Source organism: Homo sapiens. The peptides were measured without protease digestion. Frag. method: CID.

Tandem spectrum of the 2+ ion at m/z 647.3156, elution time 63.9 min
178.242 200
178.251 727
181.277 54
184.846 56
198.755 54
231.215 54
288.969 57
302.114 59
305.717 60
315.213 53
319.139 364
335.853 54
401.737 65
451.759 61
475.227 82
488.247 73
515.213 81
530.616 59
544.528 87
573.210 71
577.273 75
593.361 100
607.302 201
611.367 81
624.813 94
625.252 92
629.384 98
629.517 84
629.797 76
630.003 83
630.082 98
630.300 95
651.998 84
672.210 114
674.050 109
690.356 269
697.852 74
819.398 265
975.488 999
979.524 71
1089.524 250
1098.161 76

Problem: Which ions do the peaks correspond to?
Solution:
319.139,y2 +NW
475.227,y4 +GV
577.273,b4
690.356,b5 +L
819.398,b6 +E
975.488,b8 +GV
488.247,b8²⁺
1089.524,b9 +N
302.114,y2-NH3

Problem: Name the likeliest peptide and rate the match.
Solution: REYQLEGVNW, 99%

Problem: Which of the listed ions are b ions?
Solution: b4, b5, b6, b8 and b9.

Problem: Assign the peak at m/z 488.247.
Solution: Assignment for m/z 488.247: b8²⁺, i.e. the first 8 residues (REYQLEGV), charge 2+.